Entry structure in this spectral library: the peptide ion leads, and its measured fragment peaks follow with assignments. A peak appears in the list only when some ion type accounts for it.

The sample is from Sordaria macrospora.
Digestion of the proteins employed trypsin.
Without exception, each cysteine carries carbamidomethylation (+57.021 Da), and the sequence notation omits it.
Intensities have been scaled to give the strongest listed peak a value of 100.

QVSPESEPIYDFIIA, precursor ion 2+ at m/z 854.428
136.076=34.3 "imm Y", 183.149=12.2 "internal PI-CO", 185.091=1.9 "internal SP", 199.108=1.3 "internal PE-CO"
199.180=11.8 "internal II-CO", 200.140=13.1 "a2", 203.139=45.6 "y2", 210.123=2.4 "b2-H2O"
211.108=1.9 "b2-NH3", 211.143=11.3 "internal PI", 227.103=13.5 "internal PE", 227.176=9.7 "internal II"
228.134=14.1 "b2", 233.164=5.8 "internal FI-CO", 235.108=9.9 "internal DF-CO", 251.105=2.3 "internal YD-CO"
261.159=3.2 "internal FI", 263.102=11.5 "internal DF", 279.097=36.0 "internal YD", 296.124=6.5 "internal SPE-H2O"
297.156=7.7 "b3-H2O", 298.141=6.2 "b3-NH3", 314.134=13.2 "internal SPE", 315.167=13.5 "b3"
376.186=7.7 "internal DFI", 392.179=2.5 "internal IYD", 443.176=12.6 "internal PESE", 489.234=100.0 "internal PIYD"
523.250=1.9 "b5-H2O", 524.234=13.9 "b5-NH3", 539.247=6.7 "internal IYDF", 541.264=9.9 "b5"
610.283=3.4 "b6-H2O", 628.289=8.9 "b6", 636.300=22.7 "internal PIYDF", 653.314=10.8 "internal PESEPI"
729.340=2.1 "a7", 739.326=32.8 "b7-H2O", 749.390=13.6 "internal PIYDFI", 757.336=99.8 "b7"
949.458=32.6 "b9-H2O", 967.474=61.0 "b9", 1130.528=10.2 "b10", 1227.550=33.6 "b11-H2O"
1245.568=89.7 "b11", 1374.621=18.6 "b12-H2O", 1392.633=34.3 "b12", 1505.720=3.3 "b13"
Confidence in the match: 99%

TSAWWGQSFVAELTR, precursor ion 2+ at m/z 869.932
120.079=2.1 "imm F", 159.091=48.2 "imm W", 161.092=1.2 "a2", 171.076=9.3 "b2-H2O"
175.119=5.0 "y1", 189.087=1.7 "b2", 230.129=3.7 "internal AW-CO", 242.113=22.0 "b3-H2O"
258.124=7.9 "internal AW", 260.124=11.7 "b3", 276.167=3.6 "y2", 345.168=5.9 "internal WW-CO"
372.166=2.4 "internal WGQ", 373.166=6.4 "internal WW", 389.250=9.2 "y3", 418.207=14.2 "a4"
428.192=5.0 "b4-H2O", 446.203=12.3 "b4", 518.294=6.0 "y4", 589.331=17.0 "y5"
604.286=2.5 "a5", 632.281=5.1 "b5", 688.403=10.7 "y6", 835.466=12.2 "y7"
922.499=27.9 "y8", 1050.555=14.7 "y9", 1089.567=1.5 "y10-H2O", 1090.558=10.0 "y10-NH3"
1107.578=100.0 "y10", 1276.622=3.4 "y11-NH3", 1277.635=3.6 "y11-NH3 M+1", 1293.659=39.1 "y11"
1294.662=48.0 "y11 M+1"
Confidence in the match: 99%

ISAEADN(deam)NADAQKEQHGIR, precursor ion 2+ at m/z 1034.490
175.119=27.7 "y1", 183.113=10.4 "b2-H2O", 201.087=11.7 "internal AE", 201.124=4.9 "b2"
254.150=19.0 "b3-H2O", 272.125=5.3 "internal AEA", 272.160=5.1 "b3", 288.119=13.6 "internal SAE"
288.204=4.8 "y2", 301.115=2.2 "internal N(deam)NA", 345.224=45.8 "y3", 359.157=22.1 "internal SAEA"
373.208=5.5 "a4", 383.194=2.5 "b4-H2O", 387.151=3.3 "internal AEAD", 401.204=10.2 "b4"
416.141=4.0 "internal ADN(deam)N", 444.244=2.2 "a5", 472.242=5.1 "b5", 482.284=39.6 "y4"
587.267=8.1 "b6", 593.323=3.6 "y5-NH3", 610.343=48.7 "y5", 702.295=13.8 "b7"
722.363=4.6 "y6-NH3", 739.385=59.1 "y6", 741.362=16.3 "y13++", 798.876=4.6 "y14++"
816.346=6.2 "b8", 834.393=11.7 "y15++", 867.485=46.0 "y7", 869.366=2.4 "b9-H2O"
887.374=10.4 "b9", 925.924=3.9 "y17-NH3++", 934.444=2.7 "y17++", 969.434=2.4 "y18-NH3++"
977.944=2.6 "y18++", 985.387=2.8 "b10-NH3", 995.537=27.8 "y8", 1002.401=21.2 "b10"
1049.551=3.6 "y9-NH3", 1056.418=2.2 "b11-NH3", 1066.579=100.0 "y9", 1073.429=3.8 "b11"
1164.578=6.8 "y10-NH3", 1181.602=48.9 "y10", 1201.494=2.4 "b12", 1252.639=27.6 "y11"
1349.657=14.9 "y12-NH3", 1366.682=65.1 "y12", 1440.622=2.6 "b14-H2O", 1441.625=5.8 "b14-NH3"
1458.641=13.2 "b14", 1464.697=13.8 "y13-NH3", 1481.721=12.1 "y13", 1579.706=11.9 "y14-NH3"
1586.683=2.8 "b15", 1596.751=9.5 "y14", 1650.765=12.2 "y15-NH3", 1667.774=14.8 "y15"
1668.777=23.6 "y15 M+1", 1706.752=2.4 "b16-NH3", 1867.828=5.0 "y17", 1893.867=11.2 "b18"
1937.860=19.8 "y18-NH3"
Confidence in the match: 99%